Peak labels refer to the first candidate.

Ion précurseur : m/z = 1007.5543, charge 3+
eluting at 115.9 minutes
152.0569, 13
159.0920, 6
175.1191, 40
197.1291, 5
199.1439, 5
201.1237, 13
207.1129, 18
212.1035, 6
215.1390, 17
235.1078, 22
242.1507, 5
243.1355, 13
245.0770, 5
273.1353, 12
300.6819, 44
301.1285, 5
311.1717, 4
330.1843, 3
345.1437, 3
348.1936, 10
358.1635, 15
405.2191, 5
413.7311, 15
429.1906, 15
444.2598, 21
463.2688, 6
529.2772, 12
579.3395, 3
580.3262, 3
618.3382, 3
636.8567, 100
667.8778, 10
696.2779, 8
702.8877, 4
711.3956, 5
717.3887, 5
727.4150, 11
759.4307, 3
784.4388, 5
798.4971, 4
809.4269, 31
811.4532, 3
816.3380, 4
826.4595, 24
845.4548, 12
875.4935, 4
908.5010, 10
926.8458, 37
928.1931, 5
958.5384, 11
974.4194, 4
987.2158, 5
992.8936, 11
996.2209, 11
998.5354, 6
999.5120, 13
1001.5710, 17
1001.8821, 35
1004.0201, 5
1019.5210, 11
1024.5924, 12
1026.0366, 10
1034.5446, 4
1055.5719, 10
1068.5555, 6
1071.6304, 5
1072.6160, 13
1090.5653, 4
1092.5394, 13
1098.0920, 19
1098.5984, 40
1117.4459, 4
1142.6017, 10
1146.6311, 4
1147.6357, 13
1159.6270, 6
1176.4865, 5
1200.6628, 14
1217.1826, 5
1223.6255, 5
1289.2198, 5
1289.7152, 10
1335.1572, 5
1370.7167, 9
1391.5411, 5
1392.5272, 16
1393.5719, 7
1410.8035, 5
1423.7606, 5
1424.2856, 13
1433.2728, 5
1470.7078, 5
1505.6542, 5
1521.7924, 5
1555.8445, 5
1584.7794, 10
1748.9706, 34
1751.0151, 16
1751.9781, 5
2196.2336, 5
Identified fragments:
175.1191  y1
444.2598  y4
300.6819  y5^2+
826.4595  y7
413.7311  y7^2+
463.2688  y8^2+
1072.6160  y9
1159.6270  y10
580.3262  y10^2+
636.8567  y11^2+
1147.6357  y21^2+
926.8458  y26^3+
243.1355  b2
727.4150  b7
1024.5924  b10
618.3382  b12^2+
667.8778  b13^2+
711.3956  b14^2+
1748.9706  b17
1098.0920  b21^2+
1146.6311  b22^2+
1289.2198  b24^2+
1423.7606  b27^2+
330.1843  y3-17
809.4269  y7-17
405.2191  y7-17^2+
908.5010  y8-17
1055.5719  y9-17
1142.6017  y10-17
1370.7167  y12-17
1217.1826  y22-17^2+
702.8877  b14-17^2+
759.4307  b15-17^2+
215.1390  a2
1001.5710  p-18^3+
1001.8821  p-17^3+
197.1291  int. VP
201.1237  int. SL
207.1129  int. SF-28
212.1035  int. PN
235.1078  int. SF
311.1717  int. PNV
345.1437  int. EGSA
348.1936  int. LSF
1098.5984  b21^2+ 13C
1289.7152  b24^2+ 13C
Candidates, best first:
1. LEGSAIRVPTPNVSLVDLSFVPERPATR	99%
Mods: none; Elemental formula: C134H222N38O41; Monoisotopic mass: 3019.6455 Da; Share of listed intensity explained: 64%

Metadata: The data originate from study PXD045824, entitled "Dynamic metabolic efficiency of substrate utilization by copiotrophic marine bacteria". Organisms in this study: Alteromonas macleodii and Ruegeria pomeroyi DSS-3. Recorded for this sample: strain: DSS-3; material: cells; medium: glucose + acetate. Protease used: trypsin. MS instrument: Orbitrap Fusion.